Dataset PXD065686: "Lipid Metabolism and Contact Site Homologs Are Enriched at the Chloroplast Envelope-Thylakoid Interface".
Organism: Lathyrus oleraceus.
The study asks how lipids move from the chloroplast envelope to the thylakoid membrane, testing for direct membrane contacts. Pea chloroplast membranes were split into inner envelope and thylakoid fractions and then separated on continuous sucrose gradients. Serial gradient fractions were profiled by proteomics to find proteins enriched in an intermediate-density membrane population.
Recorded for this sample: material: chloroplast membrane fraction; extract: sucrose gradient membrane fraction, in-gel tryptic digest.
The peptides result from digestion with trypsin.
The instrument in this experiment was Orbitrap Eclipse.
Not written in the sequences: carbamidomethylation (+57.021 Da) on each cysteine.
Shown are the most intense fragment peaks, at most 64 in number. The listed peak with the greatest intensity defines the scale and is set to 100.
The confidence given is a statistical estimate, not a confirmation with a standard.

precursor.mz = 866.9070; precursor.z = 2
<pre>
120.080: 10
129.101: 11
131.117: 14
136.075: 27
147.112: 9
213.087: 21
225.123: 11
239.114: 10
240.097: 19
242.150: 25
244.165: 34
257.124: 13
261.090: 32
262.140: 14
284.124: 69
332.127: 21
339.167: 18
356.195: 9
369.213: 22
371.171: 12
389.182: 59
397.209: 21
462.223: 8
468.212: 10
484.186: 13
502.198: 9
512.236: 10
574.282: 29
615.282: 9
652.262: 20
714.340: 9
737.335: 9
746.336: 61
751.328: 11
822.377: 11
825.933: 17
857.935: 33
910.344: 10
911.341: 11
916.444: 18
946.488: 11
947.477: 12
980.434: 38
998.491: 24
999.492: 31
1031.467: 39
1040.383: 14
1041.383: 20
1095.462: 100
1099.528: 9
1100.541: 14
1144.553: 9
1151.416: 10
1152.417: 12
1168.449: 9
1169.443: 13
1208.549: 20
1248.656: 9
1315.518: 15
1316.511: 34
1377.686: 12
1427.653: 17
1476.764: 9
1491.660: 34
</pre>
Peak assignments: y1 at 147.112; y2 at 262.140; y5 at 652.262; y6 at 751.328; y9 at 980.434; y10 at 1095.462; y11 at 1208.549; y14 at 1491.660; y14^2 at 746.336; b2 at 242.150; y1-H2O at 129.101; y10-CH4SO at 1031.467; y11-CH4SO at 1144.553; y14-CH4SO^2 at 714.340; y14-H2O^2 at 737.335; b2-NH3 at 225.123; internal-PDA at 284.124; internal-PDAI at 397.209; internal-PDAIN[Deamidated] at 512.236
Sequences that fit: {"LQPDAIN[Deamidated]GTAVNM[Oxidation]EDK": "secure, 99%"}
Formula: C71H117N19O29S
Mass error: +0.5 ppm
Cleavages seen: 8 of 15
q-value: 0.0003
Protein: Carotene epsilon-monooxygenase, chloroplastic (KIW84_062084, A0A9D5A5C6)
Species: Pisum sativum